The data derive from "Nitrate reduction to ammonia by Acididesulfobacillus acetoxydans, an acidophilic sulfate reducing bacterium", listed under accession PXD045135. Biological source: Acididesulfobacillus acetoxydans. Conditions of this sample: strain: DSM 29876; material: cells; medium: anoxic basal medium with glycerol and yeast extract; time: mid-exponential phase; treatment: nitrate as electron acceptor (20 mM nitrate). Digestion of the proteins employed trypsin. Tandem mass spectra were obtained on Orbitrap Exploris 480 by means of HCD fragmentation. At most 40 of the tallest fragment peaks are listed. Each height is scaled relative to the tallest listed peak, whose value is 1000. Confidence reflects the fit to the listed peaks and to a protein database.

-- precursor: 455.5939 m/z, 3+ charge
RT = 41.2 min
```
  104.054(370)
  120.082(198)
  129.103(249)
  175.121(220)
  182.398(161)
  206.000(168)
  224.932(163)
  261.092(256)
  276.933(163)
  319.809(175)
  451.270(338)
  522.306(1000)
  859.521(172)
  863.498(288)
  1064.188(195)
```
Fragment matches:
  175.121 y1
  451.270 y3
  522.306 y4
  863.498 y7
  261.092 b2
  104.054 imm. M
Interpretation: MEIKDILAYLR (confident)
Mods: none; Chemical formula: C62H105N15O17S; Theoretical neutral mass: 1363.7534 Da; Mass error: +4.8 ppm; Matched intensity: 60%; Bonds covered: 5 of 10; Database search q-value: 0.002; Protein: ATP-dependent DNA helicase PcrA (DEACI_2843, A0A8S0W4G3); Protein positions: 385-395; Protein's organism: Acididesulfobacillus acetoxydans; Measured neutral mass: 1363.760 Da